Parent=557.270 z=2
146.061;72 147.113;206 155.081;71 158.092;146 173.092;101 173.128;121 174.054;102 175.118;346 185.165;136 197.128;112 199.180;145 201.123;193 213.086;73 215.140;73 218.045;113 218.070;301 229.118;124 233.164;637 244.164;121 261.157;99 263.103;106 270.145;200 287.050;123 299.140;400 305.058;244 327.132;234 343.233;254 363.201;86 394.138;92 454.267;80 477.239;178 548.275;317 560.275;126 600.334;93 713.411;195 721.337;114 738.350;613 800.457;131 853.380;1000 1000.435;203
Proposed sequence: LFDW[Trp->Kynurenin]ANTSR - 90%
Mods: oxidation to kynurenine on W4
Calculated mass: 1112.5251 Da
Identified fragments: y7 = 853.380; a2 = 233.164; y6 = 738.350; y1 = 175.118; y5 = 548.275; y8 = 1000.435; y4 = 477.239; y1-NH3 = 158.092; int. FD = 263.103; b2 = 261.157; y3 = 363.201

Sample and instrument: This sample is of Homo sapiens origin. Sample details: material: cells; extract: streptavidin pull-down of biotinylated proteins. Enzyme used for proteolysis: trypsin. For these measurements the instrument was Q Exactive HF. These are deconvoluted peaks, so an ion of higher charge, the precursor included, can appear at its 1+ m/z.